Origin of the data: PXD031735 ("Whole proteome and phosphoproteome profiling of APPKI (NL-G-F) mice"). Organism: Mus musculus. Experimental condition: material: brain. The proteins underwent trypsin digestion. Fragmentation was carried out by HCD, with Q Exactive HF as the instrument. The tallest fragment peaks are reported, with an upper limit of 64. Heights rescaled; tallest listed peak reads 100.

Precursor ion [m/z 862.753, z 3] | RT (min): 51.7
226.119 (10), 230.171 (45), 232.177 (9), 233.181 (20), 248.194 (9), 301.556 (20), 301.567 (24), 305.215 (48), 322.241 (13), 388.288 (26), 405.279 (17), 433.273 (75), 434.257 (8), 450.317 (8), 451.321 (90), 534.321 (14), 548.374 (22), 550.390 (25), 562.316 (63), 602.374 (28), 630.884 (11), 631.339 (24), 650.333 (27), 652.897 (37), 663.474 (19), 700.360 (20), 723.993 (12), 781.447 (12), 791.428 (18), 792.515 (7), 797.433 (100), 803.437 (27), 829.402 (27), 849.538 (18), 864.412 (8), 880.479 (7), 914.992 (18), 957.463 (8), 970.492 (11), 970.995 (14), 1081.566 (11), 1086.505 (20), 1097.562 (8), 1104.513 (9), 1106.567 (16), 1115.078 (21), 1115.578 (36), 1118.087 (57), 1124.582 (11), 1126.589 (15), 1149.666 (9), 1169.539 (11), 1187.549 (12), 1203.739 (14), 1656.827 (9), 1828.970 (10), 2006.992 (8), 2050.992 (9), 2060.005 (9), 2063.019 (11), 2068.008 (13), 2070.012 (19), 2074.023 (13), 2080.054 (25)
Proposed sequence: (tmtpro)-QES(ph)S(ph)EQETPTRGELVK(tmtpro) (prob. 0.80); else (tmtpro)-QES(ph)SEQET(ph)PTRGELVK(tmtpro) (prob. 0.15)
Measured neutral mass: 2585.237 Da
Peak annotations (top candidate): 305.215 (tag ion), 405.279 (a1), 433.273 (b1), 451.321 (y1), 534.321 (a2), 550.390 (y2), 562.316 (b2), 602.374 (y8^2), 631.339 (b3-H3PO4), 652.897 (y9^2), 663.474 (y3), 781.447 (y11^2), 792.515 (y4), 849.538 (y5), 880.479 (y13-H3PO4^2), 1203.739 (y8)